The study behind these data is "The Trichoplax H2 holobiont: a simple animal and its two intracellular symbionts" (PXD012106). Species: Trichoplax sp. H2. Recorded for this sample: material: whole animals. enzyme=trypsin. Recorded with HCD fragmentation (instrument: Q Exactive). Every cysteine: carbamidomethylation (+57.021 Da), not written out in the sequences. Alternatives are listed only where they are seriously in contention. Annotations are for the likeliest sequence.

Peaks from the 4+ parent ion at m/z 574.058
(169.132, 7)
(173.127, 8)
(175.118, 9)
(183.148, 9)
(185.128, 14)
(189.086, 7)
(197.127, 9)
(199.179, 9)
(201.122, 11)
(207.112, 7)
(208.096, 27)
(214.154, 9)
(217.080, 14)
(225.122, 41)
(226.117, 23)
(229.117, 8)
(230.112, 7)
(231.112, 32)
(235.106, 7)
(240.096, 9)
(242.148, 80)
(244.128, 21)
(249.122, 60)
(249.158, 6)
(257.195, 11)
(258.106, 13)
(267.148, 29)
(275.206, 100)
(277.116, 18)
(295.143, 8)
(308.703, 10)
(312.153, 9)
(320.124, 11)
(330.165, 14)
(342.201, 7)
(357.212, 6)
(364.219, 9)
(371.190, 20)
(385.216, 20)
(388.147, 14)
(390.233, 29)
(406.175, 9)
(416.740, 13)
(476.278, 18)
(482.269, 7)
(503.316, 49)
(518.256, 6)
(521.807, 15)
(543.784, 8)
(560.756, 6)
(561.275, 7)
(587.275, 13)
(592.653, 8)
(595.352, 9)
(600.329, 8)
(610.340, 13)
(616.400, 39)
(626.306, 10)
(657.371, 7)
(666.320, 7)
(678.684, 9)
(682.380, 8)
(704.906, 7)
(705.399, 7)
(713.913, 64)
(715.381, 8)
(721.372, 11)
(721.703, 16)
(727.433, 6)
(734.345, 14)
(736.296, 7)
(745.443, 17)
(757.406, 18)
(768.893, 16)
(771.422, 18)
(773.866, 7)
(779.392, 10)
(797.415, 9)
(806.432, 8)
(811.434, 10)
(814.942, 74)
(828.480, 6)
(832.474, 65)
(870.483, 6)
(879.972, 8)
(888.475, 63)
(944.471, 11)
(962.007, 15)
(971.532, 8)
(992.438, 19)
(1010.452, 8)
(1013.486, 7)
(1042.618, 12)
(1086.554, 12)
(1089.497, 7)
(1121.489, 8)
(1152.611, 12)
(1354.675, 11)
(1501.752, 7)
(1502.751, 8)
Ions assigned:
y2 +KK 275.21
y3 +D 390.23
y4 +L 503.32
y5 +L 616.40
y5^2+ 308.70
y6 +E 745.44
y7 +S 832.47
y7^2+ 416.74
y9 +PL 1042.62
y9^2+ 521.81
y11^2+ +RD 657.37
y12^2+ +I 713.91
y12^3+ 476.28
y13^2+ +D 771.42
y14^2+ +S 814.94
y15^2+ +F 888.48
y15^3+ 592.65
y16^2+ +F 962.01
b2 +LQ 242.15
b3 +E 371.19
b4 +F 518.26
b10^2+ 626.31
y2-H2O 257.20
y6-H2O 727.43
y6-H2O^2+ 364.22
y12-H2O^2+ 704.91
y12-NH3^2+ 705.40
y14-NH3^2+ 806.43
b2-NH3 225.12
b6-H2O 734.35
b11-NH3^2+ 666.32
a2 214.15
int. LS-CO 173.13
int. SE-CO 189.09
int. LS 201.12
int. FS-CO 207.11
int. SE 217.08
int. DI 229.12
int. QE-CO 230.11
int. FS 235.11
int. QE-H2O 240.10
int. DK 244.13
int. EF-CO 249.12
int. QE 258.11
int. FF-CO 267.15
int. EF 277.12
int. FF 295.14
int. LSE-H2O 312.15
int. LSE 330.17
int. LLD 342.20
int. LDK 357.21
int. DIR 385.22
int. IRDP 482.27
Best candidate: LQEFFSDIRDPLSELLDKK (99%)
Chemical formula: C104H165N25O33
Matched intensity: 69%
Cleavages seen: 14 of 18
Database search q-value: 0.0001
Observed mass: 2292.203 Da
Stretches of unproven order: L1-Q2, R9-D10, P11-L12